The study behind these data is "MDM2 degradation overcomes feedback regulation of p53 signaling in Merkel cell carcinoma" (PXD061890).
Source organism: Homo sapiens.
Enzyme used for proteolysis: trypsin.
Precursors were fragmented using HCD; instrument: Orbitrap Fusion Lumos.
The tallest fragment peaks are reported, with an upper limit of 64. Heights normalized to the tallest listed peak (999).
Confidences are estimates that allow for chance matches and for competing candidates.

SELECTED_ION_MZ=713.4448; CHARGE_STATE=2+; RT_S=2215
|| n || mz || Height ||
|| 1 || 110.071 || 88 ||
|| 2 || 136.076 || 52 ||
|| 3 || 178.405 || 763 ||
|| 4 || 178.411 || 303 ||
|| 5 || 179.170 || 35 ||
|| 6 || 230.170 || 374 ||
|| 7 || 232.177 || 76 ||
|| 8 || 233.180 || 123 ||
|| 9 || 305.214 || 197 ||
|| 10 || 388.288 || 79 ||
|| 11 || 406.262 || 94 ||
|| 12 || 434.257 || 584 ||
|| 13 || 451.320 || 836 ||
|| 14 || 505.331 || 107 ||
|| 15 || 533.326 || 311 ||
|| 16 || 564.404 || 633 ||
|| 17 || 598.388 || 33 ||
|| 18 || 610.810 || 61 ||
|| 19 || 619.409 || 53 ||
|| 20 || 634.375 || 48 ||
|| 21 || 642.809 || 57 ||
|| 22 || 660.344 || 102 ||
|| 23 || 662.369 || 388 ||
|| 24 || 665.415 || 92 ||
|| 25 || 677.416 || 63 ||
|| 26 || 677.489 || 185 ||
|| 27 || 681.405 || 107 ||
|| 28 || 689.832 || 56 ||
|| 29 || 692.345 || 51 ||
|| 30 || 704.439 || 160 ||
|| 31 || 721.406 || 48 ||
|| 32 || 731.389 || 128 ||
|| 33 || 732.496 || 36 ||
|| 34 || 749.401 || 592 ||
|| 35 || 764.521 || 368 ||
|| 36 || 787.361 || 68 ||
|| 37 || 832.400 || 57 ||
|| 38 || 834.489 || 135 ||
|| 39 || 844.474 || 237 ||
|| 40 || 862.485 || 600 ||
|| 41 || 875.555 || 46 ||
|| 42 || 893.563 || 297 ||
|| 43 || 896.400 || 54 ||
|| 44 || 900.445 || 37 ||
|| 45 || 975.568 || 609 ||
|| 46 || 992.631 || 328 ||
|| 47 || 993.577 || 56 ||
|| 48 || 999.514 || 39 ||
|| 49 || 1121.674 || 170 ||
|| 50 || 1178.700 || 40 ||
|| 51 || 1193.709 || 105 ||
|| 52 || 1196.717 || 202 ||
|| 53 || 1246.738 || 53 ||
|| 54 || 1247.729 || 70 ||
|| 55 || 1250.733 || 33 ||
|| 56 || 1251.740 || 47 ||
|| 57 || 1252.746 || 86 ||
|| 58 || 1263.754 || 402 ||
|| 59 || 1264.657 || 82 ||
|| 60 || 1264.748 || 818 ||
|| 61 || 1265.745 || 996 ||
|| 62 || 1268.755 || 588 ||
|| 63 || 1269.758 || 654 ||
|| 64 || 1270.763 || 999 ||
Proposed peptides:
  (tmtpro)-EVESLIK(tmtpro)	more likely than not, 80%
  (tmtpro)-EVESILK(tmtpro)	less likely, 20%
Leucine and isoleucine cannot be told apart here.
Neutral mass: 1424.875 Da
Peaks accounted for (top candidate): 305.214 is tag ion; 406.262 is a1; 434.257 is b1; 451.320 is y1; 505.331 is a2; 533.326 is b2; 564.404 is y2; 634.375 is a3; 662.369 is b3; 677.489 is y3; 704.439 is parent-H2O++; 721.406 is a4; 731.389 is b4-H2O; 749.401 is b4; 764.521 is y4; 834.489 is a5; 844.474 is b5-H2O; 862.485 is b5; 875.555 is y5-H2O; 893.563 is y5; 975.568 is b6; 992.631 is y6